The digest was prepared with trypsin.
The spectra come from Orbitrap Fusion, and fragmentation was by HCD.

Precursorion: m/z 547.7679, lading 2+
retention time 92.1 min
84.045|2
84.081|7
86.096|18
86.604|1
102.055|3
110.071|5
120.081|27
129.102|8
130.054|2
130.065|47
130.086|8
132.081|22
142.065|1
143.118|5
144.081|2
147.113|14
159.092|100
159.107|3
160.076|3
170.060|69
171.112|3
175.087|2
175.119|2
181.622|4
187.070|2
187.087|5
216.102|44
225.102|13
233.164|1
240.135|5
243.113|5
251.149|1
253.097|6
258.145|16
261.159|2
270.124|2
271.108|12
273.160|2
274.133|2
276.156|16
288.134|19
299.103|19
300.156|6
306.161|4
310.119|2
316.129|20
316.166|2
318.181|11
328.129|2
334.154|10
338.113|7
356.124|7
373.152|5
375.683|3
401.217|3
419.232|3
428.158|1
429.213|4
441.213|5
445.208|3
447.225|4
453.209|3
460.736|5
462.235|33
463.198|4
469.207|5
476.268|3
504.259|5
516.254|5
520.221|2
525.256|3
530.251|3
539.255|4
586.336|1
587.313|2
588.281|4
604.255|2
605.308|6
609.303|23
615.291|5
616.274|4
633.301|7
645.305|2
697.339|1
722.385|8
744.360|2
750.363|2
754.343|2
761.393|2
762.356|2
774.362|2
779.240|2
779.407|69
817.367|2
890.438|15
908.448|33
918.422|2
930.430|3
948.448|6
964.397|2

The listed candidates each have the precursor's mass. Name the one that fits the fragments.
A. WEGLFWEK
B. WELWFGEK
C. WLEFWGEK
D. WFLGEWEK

Result: A, WEGLFWEK. Matching b and y ions: 10 for A, 8 for B, 5 for C and 8 for D.

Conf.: 0.99
Assignments: 84.045 immonium E-H2O | 84.081 immonium K-NH3 | 86.096 immonium L/I | 102.055 immonium E | 120.081 immonium F | 129.102 y1-H2O | 130.086 y1-NH3 | 143.118 int. GL-CO | 147.113 y1 | 159.092 immonium W | 171.112 int. GL | 187.070 int. EG | 233.164 int. LF-CO | 258.145 y2-H2O | 261.159 int. LF | 276.156 y2 | 288.134 a2 | 300.156 int. EGL | 306.161 int. FW-CO | 316.129 b2 | 318.181 int. GLF | 334.154 int. FW | 373.152 b3 | 445.208 y3-NH3 | 447.225 int. EGLF | 462.235 y3 | 463.198 int. FWE | 504.259 int. GLFW | 539.255 precursor-NH3++ | 605.308 a5 | 609.303 y4 | 615.291 b5-H2O | 633.301 b5 | 722.385 y5 | 761.393 y6-H2O | 779.407 y6 | 890.438 y7-H2O | 908.448 y7